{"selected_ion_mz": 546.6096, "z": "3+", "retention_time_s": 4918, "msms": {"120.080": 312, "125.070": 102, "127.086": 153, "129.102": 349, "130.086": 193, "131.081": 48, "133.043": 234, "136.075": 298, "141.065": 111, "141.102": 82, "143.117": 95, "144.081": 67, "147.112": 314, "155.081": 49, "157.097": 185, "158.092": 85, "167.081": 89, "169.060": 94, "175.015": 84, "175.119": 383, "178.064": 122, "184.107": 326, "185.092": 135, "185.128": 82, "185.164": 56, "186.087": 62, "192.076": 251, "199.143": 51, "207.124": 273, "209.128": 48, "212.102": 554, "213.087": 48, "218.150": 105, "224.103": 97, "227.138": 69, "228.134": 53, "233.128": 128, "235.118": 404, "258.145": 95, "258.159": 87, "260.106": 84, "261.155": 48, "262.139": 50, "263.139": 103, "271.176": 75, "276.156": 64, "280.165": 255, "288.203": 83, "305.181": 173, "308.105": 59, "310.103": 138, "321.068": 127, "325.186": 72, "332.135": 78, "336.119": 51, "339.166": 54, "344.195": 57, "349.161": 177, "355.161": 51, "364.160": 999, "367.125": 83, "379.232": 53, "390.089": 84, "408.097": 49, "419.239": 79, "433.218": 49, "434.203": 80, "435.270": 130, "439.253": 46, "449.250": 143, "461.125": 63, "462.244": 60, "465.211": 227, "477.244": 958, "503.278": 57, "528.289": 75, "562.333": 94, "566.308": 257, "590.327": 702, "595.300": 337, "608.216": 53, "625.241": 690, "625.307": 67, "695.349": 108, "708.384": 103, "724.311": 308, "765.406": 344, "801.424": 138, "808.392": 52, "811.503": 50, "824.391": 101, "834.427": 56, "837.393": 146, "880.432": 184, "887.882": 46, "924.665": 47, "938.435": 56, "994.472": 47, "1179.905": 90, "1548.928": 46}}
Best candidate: (+26)-AHEILPNLVC(cam)C(cam)SAK
Conf.: high
Modified residues: an acetaldehyde adduct on the N-terminus, carbamidomethylation on C10 and carbamidomethylation on C11; Bond coverage: 12 of 13; Species: Homo sapiens; Observed mass: 1636.807 Da; Order taken from the database: A1-H2
Explained peaks: 129.10 y1-H2O+; 130.09 y1-NH3+; 133.04 immonium C(cam); 147.11 y1+; 207.12 a2+; 218.15 y2+; 224.10 y4-H2O++; 235.12 b2+; 305.18 y3+; 325.19 int(LPN); 344.20 b6++; 364.16 b3+; 390.09 int(C(cam)C(cam)S-H2O); 408.10 int(C(cam)C(cam)S); 449.25 a4+; 465.21 y4+; 477.24 b4+; 562.33 a5+; 590.33 b5+; 608.22 y5-NH3+; 625.24 y5+; 724.31 y6+; 801.42 b7+; 837.39 y7+

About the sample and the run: The sample is from Homo sapiens. Experimental condition: strain: OCI-AML5; material: cells. Proteolytic enzyme: trypsin. Fragmentation: HCD; instrument: Q Exactive HF.